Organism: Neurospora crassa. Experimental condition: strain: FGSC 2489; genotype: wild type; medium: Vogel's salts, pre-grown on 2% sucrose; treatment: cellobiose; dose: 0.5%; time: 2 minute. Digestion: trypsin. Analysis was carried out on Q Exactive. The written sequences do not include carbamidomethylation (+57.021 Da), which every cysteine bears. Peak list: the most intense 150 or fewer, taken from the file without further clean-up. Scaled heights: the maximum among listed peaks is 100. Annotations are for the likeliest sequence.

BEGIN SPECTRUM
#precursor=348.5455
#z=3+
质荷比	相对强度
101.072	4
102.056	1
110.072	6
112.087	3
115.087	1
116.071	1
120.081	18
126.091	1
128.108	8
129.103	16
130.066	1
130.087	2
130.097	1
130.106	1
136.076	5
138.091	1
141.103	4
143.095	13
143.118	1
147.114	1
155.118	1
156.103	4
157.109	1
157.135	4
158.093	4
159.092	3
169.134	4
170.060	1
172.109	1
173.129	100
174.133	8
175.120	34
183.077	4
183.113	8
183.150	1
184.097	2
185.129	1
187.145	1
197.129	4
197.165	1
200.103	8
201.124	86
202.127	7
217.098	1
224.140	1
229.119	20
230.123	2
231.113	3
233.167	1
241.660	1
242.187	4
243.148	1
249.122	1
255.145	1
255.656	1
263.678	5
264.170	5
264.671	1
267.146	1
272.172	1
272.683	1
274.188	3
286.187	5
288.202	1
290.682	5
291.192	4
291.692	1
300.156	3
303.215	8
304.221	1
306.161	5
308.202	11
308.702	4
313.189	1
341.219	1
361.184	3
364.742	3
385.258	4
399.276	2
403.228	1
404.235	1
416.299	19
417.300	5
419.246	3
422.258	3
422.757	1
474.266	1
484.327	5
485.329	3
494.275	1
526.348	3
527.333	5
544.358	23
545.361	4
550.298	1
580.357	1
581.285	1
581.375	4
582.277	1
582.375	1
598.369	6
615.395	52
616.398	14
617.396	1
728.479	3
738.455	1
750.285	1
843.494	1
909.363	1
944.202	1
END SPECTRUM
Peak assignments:
* 175.120 = y_1 +R
* 303.215 = y_2 +K
* 416.299 = y_3 +L
* 544.358 = y_4 +Q
* 272.683 = y_4++
* 615.395 = y_5 +A
* 308.202 = y_5++
* 728.479 = y_6 +L
* 364.742 = y_6++
* 422.258 = y_7++ +D
* 201.124 = b_2 +SL
* 157.109 = y_1-H2O
* 158.093 = y_1-NH3
* 286.187 = y_2-NH3
* 399.276 = y_3-NH3
* 526.348 = y_4-H2O
* 527.333 = y_4-NH3
* 264.170 = y_4-NH3++
* 598.369 = y_5-NH3
* 183.113 = b_2-H2O
* 173.129 = a_2
* 157.135 = LA-CO internal
* 172.109 = AQ-CO internal
* 185.129 = LA internal
* 200.103 = AQ internal
* 229.119 = LD internal
* 242.187 = LK internal
* 300.156 = DLA internal
* 313.189 = LAQ internal
* 101.072 = imm. Q
* 112.087 = imm. R-NH3
* 174.133 = a_2 13C
* 202.127 = b_2 13C
* 230.123 = LD internal 13C
* 264.671 = y_4-NH3++ 13C
* 304.221 = y_2 13C
* 308.702 = y_5++ 13C
* 417.300 = y_3 13C
* 422.757 = y_7++ 13C
* 545.361 = y_4 13C
* 616.398 = y_5 13C
* 617.396 = y_5 13C2
Candidate peptides:
1. SLDLAQLKR | 99%
PTMs: none | Elemental formula: C45H82N14O14 | Precursor error: +1.1 ppm | Cleavages seen: 7 of 8 | Source protein: Delta(14)-sterol reductase (erg-3, P38670) | Precursor neutral mass: 1042.615 Da | Residues the ladder does not order: S1-L2